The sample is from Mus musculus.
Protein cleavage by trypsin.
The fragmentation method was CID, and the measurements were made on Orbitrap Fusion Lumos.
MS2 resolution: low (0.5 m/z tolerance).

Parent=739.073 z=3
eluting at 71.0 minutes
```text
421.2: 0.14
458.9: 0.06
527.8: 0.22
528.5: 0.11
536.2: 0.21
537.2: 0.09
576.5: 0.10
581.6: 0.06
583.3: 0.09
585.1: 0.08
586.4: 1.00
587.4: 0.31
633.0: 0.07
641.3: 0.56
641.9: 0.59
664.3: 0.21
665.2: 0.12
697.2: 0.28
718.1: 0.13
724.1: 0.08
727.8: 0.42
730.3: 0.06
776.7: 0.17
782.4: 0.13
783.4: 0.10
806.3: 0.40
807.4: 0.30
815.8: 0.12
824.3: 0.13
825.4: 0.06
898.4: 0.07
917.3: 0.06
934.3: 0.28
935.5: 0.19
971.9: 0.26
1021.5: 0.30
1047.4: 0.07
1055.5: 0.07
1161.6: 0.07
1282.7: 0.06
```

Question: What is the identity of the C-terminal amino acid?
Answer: R = arginine.

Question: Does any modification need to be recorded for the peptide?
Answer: Yes, modified as follows: a TMT 6/10/11-plex tag on the N-terminus.

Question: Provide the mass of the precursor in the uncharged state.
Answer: 2214.197 Da, from (m/z − 1.00728) × 3.

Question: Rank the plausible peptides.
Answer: [TMT6plex]-GSLVPVSNANLQAAQDFVR (confidence 0.99)

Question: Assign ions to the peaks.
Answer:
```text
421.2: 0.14 y3
458.9: 0.06 none
527.8: 0.22 b9++
528.5: 0.11 none
536.2: 0.21 y4
537.2: 0.09 y4 iso1
576.5: 0.10 none
581.6: 0.06 y10++
583.3: 0.09 none
585.1: 0.08 b10++
586.4: 1.00 b4
587.4: 0.31 b4 iso1
633.0: 0.07 none
641.3: 0.56 b11++
641.9: 0.59 none
664.3: 0.21 y5
665.2: 0.12 y5 iso1
697.2: 0.28 none
718.1: 0.13 none
724.1: 0.08 none
727.8: 0.42 none
730.3: 0.06 none
776.7: 0.17 b14++
782.4: 0.13 b6
783.4: 0.10 none
806.3: 0.40 y7
807.4: 0.30 none
815.8: 0.12 y15++
824.3: 0.13 none
825.4: 0.06 none
898.4: 0.07 b16++
917.3: 0.06 y8-NH3
934.3: 0.28 y8
935.5: 0.19 y8 iso1
971.9: 0.26 b17++
1021.5: 0.30 b18++
1047.4: 0.07 y9
1055.5: 0.07 none
1161.6: 0.07 y10
1282.7: 0.06 none
```

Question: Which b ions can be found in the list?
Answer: b4, b6, b9, b10, b11, b14, b16, b17 and b18.

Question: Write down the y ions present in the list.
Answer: y3, y4, y5, y7, y8, y9, y10 and y15.

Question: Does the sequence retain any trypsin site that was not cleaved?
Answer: There are none.

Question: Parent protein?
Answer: Inter-alpha-trypsin inhibitor heavy chain H1 (Itih1, Q8K159), residues 343 to 361.